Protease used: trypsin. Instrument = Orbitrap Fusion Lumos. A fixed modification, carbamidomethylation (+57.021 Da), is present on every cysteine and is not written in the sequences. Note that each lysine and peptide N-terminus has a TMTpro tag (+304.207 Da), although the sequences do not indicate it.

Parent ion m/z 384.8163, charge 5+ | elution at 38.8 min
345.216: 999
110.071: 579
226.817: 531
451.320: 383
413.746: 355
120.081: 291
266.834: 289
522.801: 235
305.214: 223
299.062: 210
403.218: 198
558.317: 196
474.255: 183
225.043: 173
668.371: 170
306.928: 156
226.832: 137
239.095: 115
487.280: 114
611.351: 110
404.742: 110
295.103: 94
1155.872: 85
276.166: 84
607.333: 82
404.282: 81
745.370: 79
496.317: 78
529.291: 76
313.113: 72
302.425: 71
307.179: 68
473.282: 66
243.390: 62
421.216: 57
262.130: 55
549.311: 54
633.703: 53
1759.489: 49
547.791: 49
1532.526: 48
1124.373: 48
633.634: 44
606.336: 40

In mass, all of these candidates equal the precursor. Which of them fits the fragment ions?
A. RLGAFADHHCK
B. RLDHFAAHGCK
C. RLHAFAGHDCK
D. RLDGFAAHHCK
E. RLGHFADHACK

B

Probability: 99%
Fragment ions:
- immonium H, 110.071
- immonium F, 120.081
- b4^3+, 276.166
- cleaved tag, 305.214
- b3^2+, 345.216
- y4^2+, 403.218
- b4-18^2+, 404.742
- b4^2+, 413.746
- y1, 451.320
- y6^2+, 474.255
- b5^2+, 487.280
- b6^2+, 522.801
- y7^2+, 547.791
- b7-18^2+, 549.311
- b7^2+, 558.317
- y2, 611.351
- y3, 668.371